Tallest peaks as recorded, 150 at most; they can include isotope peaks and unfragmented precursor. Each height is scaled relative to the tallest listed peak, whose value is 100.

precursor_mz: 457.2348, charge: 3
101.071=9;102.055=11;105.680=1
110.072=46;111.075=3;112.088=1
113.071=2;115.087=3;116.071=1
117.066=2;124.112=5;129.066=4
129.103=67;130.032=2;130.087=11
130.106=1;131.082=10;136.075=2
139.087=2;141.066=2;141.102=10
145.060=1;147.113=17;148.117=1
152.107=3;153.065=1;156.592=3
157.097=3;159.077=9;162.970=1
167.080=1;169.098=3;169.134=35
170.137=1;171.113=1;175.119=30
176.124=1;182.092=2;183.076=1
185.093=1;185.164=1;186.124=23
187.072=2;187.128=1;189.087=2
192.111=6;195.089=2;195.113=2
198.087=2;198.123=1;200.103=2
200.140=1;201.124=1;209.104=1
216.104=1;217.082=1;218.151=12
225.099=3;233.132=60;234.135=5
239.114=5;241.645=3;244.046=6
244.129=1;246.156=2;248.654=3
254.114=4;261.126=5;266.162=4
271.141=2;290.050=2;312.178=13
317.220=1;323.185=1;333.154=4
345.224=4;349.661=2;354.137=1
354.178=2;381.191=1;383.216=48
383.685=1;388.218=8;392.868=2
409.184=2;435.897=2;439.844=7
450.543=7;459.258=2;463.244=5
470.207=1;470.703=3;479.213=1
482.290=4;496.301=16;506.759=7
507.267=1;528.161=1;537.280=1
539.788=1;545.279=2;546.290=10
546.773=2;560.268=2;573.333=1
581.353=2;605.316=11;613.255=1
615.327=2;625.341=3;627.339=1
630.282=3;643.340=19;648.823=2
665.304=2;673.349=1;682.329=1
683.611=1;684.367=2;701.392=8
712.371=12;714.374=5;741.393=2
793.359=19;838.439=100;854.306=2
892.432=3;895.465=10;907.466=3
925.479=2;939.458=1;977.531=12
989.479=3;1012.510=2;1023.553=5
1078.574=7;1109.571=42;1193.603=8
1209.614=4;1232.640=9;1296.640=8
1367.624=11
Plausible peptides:
1. M[Oxidation]IPSSHQQQVAK, probability 0.99
PTMs: oxidation on M1 | Molecular formula: C57H96N18O19S | Intensity explained: 45% | Source protein: Multifunctional fusion protein (Tb10.70.4280, Q38BS5) | Location: 68-79 | Protein's organism: Trypanosoma brucei | Observed mass: 1368.683 Da | Residues the ladder does not order: M1-I2
Fragment ions: y1 (147.113) | y2 (218.151) | y3 (317.220) | y5 (573.333) | y6 (701.392) | y7 (838.439) | y8 (925.479) | y8^2 (463.244) | y9 (1012.510) | y9^2 (506.759) | y10 (1109.571) | b2 (261.126) | y1-H2O (129.103) | y1-NH3 (130.087) | y2-H2O (200.140) | y2-NH3 (201.124) | y6-NH3 (684.367) | y8-H2O (907.466) | y10-H2O^2 (546.290) | y10-NH3^2 (546.773) | b9-CH4SO (989.479) | a2 (233.132) | parent-CH4SO^3 (435.897) | internal-PSSH (409.184) | imm(Q) (101.071) | imm(H) (110.072) | imm(H)+i (111.075) | y1-H2O+i (130.106) | y1+i (148.117) | a2+i (234.135)

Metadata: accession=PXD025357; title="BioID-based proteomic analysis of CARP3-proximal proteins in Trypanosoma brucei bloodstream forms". Organism(s): Trypanosoma brucei. Sample conditions: material: cells; time: bloodstream form. Proteins were proteolysed with trypsin. Run on Q Exactive. The peak lists were processed by MaxQuant, which moves fragments of known charge to their 1+ m/z.